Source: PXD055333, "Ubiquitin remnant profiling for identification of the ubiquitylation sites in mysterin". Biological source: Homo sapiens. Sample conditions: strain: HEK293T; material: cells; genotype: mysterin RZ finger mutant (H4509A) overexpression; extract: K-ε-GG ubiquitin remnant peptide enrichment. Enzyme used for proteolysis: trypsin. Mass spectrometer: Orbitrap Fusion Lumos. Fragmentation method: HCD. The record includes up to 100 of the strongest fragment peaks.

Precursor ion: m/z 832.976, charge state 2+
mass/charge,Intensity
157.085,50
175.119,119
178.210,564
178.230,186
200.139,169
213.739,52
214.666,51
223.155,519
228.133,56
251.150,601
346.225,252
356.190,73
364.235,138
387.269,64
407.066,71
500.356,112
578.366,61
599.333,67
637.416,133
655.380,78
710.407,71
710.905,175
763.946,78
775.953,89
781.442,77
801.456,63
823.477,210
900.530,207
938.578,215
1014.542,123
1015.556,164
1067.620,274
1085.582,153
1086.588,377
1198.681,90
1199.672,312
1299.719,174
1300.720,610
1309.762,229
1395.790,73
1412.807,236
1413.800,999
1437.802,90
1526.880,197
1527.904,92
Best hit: NIQK[GG]ESTLHLVLR
Reliability: high, 99%
Other contenders: none found
Calculated monoisotopic mass: 1663.9370 Da; Bonds covered: 9 of 12; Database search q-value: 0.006; Measured neutral mass: 1663.937 Da
Explained peaks:
175.119: y1
200.139: a2
228.133: b2
356.190: b3
364.235: int. LHL
387.269: y3
500.356: y4
637.416: y5
655.380: y10(2+)
710.407: y11-18(2+)
710.905: y11-17(2+)
775.953: y12(2+)
938.578: y8
1067.620: y9
1309.762: y10
1437.802: y11